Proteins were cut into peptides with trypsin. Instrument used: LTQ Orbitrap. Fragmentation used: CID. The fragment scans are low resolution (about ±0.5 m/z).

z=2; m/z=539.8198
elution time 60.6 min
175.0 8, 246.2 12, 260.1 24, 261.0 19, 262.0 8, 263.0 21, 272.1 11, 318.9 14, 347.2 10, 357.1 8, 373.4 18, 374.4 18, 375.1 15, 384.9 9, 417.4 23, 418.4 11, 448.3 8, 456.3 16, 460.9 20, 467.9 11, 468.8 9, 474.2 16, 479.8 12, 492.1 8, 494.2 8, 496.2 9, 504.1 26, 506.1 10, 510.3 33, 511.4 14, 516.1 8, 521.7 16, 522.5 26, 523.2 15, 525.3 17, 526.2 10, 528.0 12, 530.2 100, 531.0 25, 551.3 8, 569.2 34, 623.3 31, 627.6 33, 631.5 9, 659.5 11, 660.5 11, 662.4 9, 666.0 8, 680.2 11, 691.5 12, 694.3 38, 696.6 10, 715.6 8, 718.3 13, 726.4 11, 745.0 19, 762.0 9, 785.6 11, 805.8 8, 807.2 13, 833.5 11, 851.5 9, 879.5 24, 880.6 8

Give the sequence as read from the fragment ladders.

Precursor: m/z 539.8198; charge: 2+; neutral mass: 1077.625 Da.

y ions, from the C-terminus, starting at water plus a proton (19.018):
y1 175.0: +156.0 = R
y2 246.2: +71.2 = A
y3 347.2: +101.0 = T
y4 510.3: +163.1 = Y
y5 623.3: +113.0 = L/I
y6 694.3: +71.0 = A
Last y ion to whole peptide (MH+): 384.3 = a gap (residues unknown)

b series, reading in from the N-terminus, initial value a proton (1.007):
b ion 272.1: +271.1 = a gap, perhaps D + R
b ion 456.3: +184.2 = a gap, perhaps A + L/I, or P + S
b ion 569.2: +112.9 = L/I
b ion 833.5: +264.3 = a gap, perhaps T + Y
Final b -> MH+ less water: 227.1 = a gap, perhaps A + R, or K/Q + V, or L/I + N

Between the cleavages of b 272.1 and y 694.3, by the precursor mass: 113.2 = L/I

These singly charged ions give only part of the sequence: [271.1 Da]LALYTAR. L = Leu or Ile.

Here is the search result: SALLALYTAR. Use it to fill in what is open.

The gap of 271.1 is SAL, calculated 271.153.
Total: 1077.618 Da calculated, 1077.625 Da from the precursor.

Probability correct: 99%
Ions assigned: y1 175.0, y2 246.2, y3 347.2, y4 510.3, y5 623.3, y6 694.3, y8(2+) 460.9, b3 272.1, b5 456.3, b6 569.2, b8 833.5, b6-18 551.3, y4 M+1 511.4